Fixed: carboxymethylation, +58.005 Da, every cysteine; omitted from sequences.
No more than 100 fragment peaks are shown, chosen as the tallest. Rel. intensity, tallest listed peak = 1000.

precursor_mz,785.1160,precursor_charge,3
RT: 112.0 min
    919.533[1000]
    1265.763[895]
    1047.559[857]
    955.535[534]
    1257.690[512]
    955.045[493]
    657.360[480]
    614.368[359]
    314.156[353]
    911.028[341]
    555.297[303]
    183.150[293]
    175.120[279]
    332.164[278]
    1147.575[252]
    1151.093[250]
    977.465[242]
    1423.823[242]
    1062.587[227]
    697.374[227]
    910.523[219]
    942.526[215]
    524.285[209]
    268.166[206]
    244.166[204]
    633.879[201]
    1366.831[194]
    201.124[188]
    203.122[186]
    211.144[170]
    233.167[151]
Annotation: y1 175.120, int. PL-CO 183.150, a2 203.122, int. PL 211.144, int. PGL 268.166, b3-H2O 314.156, b3 332.164, y5 614.368, y17-H2O++ 910.523, y17-NH3++ 911.028, y17++ 919.533, y8 942.526, y18++ 955.045, y11 1265.763, y12 1366.831, y13 1423.823
Proposed peptides:
#1 VMTIAPGLFGTPLLNTLPDKVR (90%)
Modified residues: none; Chemical formula: C108H181N27O29S; Calculated mass: 2352.3239 Da; Error: +1.0 ppm; Share of listed intensity explained: 54%; Source protein: 3-hydroxyacyl-CoA dehydrogenase type-2 (HSD17B10, A0A8D1WB63); Species: Sus scrofa

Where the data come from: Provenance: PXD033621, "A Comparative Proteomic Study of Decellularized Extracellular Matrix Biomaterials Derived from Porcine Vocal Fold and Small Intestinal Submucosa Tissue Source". Sample: Sus scrofa. Experimental condition: material: vocal fold; treatment: decellularized. Enzyme: trypsin. Instrument of acquisition: Orbitrap Fusion.